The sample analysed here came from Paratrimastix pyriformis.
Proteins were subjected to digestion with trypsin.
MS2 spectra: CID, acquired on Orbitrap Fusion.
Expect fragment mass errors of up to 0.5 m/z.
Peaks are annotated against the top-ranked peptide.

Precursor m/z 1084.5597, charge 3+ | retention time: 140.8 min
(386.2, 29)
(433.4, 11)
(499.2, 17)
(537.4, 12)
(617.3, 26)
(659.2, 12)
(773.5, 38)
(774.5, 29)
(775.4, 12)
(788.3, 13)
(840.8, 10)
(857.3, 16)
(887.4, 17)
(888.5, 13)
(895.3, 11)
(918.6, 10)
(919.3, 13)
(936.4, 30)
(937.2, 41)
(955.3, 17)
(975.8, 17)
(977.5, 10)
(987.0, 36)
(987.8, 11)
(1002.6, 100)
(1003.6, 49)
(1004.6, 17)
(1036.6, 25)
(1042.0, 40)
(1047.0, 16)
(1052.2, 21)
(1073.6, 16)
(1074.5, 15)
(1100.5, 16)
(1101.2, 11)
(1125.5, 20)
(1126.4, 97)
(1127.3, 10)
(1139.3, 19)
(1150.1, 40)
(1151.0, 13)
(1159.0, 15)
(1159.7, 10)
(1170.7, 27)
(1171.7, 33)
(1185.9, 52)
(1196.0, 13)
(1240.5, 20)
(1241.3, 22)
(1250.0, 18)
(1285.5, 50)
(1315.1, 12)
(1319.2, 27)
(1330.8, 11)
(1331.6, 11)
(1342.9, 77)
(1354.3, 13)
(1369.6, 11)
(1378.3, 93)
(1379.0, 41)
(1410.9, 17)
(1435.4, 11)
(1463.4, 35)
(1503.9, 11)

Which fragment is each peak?
  433.4 y2
  537.4 y8^2
  617.3 y4
  659.2 b4
  773.5 y6
  788.3 b5
  840.8 y12^2
  887.4 b6
  918.6 y7-H2O
  936.4 y7
  1002.6 b7
  1003.6 b7+i
  1042.0 y16^2
  1073.6 y8
  1125.5 y18^2
  1159.0 b18^2
  1170.7 b9
  1240.5 b19^2
  1330.8 y10
  1331.6 y10+i

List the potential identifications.
(+229.16)-GC(+57.02)IVEVDPAPYAAWYEQHYGVALGK(+229.16)
Match probability: 99%
Alternative assignments: none in contention

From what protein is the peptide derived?
40S ribosomal protein S8 (PAPYR_8712, A0ABQ8UH82), residues 99 to 123.

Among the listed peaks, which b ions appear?
b4, b5, b6, b7, b9, b18 and b19.

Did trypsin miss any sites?
No site was missed.

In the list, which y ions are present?
y2, y4, y6, y7, y8, y10, y12, y16 and y18.